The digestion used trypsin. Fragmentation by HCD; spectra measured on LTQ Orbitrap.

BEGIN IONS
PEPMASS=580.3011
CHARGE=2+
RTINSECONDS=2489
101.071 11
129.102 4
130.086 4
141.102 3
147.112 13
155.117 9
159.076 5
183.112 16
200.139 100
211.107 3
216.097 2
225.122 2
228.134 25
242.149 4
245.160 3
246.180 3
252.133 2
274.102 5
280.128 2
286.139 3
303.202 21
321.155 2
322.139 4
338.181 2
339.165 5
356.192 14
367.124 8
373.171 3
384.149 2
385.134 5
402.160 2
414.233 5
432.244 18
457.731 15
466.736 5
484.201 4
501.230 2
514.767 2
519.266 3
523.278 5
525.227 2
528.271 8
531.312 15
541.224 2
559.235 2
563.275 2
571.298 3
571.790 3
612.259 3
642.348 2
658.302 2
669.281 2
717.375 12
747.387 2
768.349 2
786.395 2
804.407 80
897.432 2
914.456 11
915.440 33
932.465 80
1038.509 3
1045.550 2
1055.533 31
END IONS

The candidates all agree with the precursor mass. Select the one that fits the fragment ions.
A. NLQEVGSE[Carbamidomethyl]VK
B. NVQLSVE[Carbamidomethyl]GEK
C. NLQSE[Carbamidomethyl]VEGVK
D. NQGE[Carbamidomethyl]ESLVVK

Which one? C, NLQSE[Carbamidomethyl]VEGVK.

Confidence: fairly confident, 90%
Peak annotations: 147.112 y_1 +K, 246.180 y_2 +V, 303.202 y_3 +G, 432.244 y_4 +E, 531.312 y_5 +V, 717.375 y_6 +E[Carbamidomethyl], 804.407 y_7 +S, 932.465 y_8 +Q, 466.736 y_8^2, 1045.550 y_9 +L, 523.278 y_9^2, 228.134 b_2 +NL, 356.192 b_3 +Q, 129.102 y_1-H2O, 130.086 y_1-NH3, 414.233 y_4-H2O, 786.395 y_7-H2O, 914.456 y_8-H2O, 915.440 y_8-NH3, 457.731 y_8-H2O^2, 514.767 y_9-NH3^2, 211.107 b_2-NH3, 338.181 b_3-H2O, 339.165 b_3-NH3, 612.259 b_5-NH3, 200.139 a_2, 571.298 precursor-H2O^2, 571.790 precursor-NH3^2, 216.097 int. QS, 242.149 int. LQ, 274.102 int. SE[Carbamidomethyl], 286.139 int. E[Carbamidomethyl]V, 373.171 int. SE[Carbamidomethyl]V, 384.149 int. QSE[Carbamidomethyl]-H2O, 402.160 int. QSE[Carbamidomethyl], 501.230 int. QSE[Carbamidomethyl]V, 101.071 imm Q